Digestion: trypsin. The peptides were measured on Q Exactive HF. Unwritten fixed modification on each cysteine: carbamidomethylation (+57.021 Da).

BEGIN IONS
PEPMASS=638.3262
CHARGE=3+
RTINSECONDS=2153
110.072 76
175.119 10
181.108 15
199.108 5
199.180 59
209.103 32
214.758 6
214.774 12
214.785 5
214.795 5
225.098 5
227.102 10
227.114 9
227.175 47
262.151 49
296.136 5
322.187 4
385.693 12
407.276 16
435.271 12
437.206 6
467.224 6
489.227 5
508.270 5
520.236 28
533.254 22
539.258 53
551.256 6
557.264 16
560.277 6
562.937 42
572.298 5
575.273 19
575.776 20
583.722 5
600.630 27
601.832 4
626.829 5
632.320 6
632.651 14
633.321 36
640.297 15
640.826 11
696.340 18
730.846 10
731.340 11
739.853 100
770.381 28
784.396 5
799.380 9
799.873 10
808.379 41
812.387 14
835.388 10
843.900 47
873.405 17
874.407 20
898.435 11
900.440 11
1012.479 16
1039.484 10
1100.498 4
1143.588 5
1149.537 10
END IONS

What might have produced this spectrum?
- ILAHSIEHNQHIEESR, 99%

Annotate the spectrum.
739.85 y12(2+), 110.07 imm H, 199.18 a2, 539.26 y13(3+), 262.15 y2, 843.90 y14(2+), 227.18 b2, 562.94 y14(3+), 808.38 y13(2+), 633.32 y5, 209.10 internal AH, 770.38 y6, 520.24 y4, 600.63 y15(3+), 575.78 y9(2+) M+1, 575.27 y9(2+), 696.34 y11(2+), 1012.48 y8, 407.28 a4, 181.11 internal AH-28, 632.65 precursor-17(3+), 385.69 y6(2+), 435.27 b4, 731.34 y12-17(2+), 640.83 b11(2+), 900.44 y15(2+), 898.44 y7, 730.85 y12-18(2+), 1149.54 y9, 799.87 y13-17(2+), 175.12 y1, 835.39 y14-17(2+), 799.38 y13-18(2+), 467.22 internal HSIE, 632.32 precursor-18(3+), 225.10 internal HS, 508.27 b9(2+), 1143.59 b10, 296.14 internal AHS, 572.30 b10(2+), 322.19 internal LAH